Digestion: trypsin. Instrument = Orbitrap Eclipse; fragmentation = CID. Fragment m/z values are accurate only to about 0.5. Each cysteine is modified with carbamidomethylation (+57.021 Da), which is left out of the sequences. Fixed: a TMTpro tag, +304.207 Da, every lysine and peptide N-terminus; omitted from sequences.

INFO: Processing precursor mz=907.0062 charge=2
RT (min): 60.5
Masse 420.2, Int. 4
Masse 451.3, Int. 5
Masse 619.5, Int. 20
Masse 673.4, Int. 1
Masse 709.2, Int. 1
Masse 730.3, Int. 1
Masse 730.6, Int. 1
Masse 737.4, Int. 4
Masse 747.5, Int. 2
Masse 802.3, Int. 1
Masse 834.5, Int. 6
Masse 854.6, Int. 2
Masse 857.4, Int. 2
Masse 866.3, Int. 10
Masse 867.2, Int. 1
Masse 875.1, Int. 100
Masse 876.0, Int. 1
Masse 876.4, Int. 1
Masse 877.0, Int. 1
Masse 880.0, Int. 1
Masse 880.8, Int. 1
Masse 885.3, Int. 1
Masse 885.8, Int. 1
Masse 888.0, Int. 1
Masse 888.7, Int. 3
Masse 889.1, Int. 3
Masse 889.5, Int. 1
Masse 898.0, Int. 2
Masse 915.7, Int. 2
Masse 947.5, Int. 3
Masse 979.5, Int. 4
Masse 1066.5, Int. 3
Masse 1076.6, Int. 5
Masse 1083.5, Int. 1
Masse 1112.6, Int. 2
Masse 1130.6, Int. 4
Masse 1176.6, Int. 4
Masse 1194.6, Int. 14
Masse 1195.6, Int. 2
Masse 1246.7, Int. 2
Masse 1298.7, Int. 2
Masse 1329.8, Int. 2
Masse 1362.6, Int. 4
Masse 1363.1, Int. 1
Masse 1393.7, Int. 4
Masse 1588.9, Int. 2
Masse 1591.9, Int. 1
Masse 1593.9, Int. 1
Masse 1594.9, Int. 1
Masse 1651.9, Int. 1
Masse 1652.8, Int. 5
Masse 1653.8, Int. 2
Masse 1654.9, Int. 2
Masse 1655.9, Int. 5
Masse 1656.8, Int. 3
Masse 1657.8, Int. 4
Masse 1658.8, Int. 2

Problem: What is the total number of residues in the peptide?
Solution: 11 residues.

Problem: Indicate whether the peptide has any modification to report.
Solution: Yes. Modification list: oxidation on M2.

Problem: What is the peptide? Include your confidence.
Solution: DM[+15.9949]GIELSQPAK
Reliability: 99%

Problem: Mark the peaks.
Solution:
ion	m/z
y_3	619.5
b_8	1194.6
b_5	866.3
y_5	834.5
y_7	1076.6
y_1	451.3
b_8-H2O	1176.6
y_10	1393.7
b_6	979.5
b_1	420.2
b_4	737.4
b_10	1362.6
b_7	1066.5
y_6	947.5
b_8 iso1	1195.6
precursor-H2O++	898.0
y_4	747.5
b_5 iso1	867.2